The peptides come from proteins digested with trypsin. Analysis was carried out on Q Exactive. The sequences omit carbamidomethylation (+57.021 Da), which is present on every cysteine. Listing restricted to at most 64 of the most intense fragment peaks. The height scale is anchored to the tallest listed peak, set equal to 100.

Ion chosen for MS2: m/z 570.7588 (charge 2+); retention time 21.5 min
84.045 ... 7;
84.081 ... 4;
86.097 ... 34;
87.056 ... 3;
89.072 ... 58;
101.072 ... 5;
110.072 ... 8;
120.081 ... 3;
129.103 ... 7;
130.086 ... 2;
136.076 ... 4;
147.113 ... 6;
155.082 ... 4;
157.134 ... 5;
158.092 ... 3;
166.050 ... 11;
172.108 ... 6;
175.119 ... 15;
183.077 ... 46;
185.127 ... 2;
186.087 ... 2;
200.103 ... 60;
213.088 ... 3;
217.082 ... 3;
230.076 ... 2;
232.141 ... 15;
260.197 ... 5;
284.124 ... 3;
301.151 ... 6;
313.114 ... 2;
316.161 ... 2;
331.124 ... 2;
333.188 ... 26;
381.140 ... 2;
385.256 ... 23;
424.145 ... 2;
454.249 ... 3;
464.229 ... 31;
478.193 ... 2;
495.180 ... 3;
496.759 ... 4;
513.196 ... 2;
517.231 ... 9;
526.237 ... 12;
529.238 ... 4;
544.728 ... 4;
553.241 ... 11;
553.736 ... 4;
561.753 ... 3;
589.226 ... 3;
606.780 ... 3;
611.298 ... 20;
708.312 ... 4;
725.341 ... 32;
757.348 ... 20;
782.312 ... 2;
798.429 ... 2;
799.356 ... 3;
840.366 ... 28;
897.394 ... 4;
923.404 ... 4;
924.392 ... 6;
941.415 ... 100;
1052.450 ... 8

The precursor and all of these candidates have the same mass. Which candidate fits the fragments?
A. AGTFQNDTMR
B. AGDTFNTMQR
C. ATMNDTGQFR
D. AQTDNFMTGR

Best fit: D
b and y ions matched in the spectrum: 1 for A, 2 for B, 1 for C and 10 for D.

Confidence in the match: almost certain, 99%
What each peak is: y1 175.12; y2 232.14; y3 333.19; y4 464.23; y5 611.30; y6 725.34; y7 840.37; y8 941.42; b2 200.10; b3 301.15; y1-NH3 158.09; y3-NH3 316.16; y6-NH3 708.31; y8-H2O 923.40; y8-NH3 924.39; y9-NH3 1052.45; y9-H2O++ 526.24; b2-NH3 183.08; b3-NH3 284.12; b5-NH3 513.20; a2 172.11; parent-H2O++ 561.75; internal TD 217.08; internal DN 230.08; internal TDN-H2O 313.11; internal TDN 331.12; internal TDNF 478.19; immonium Q-NH3 84.05; immonium N 87.06; immonium Q 101.07; immonium F 120.08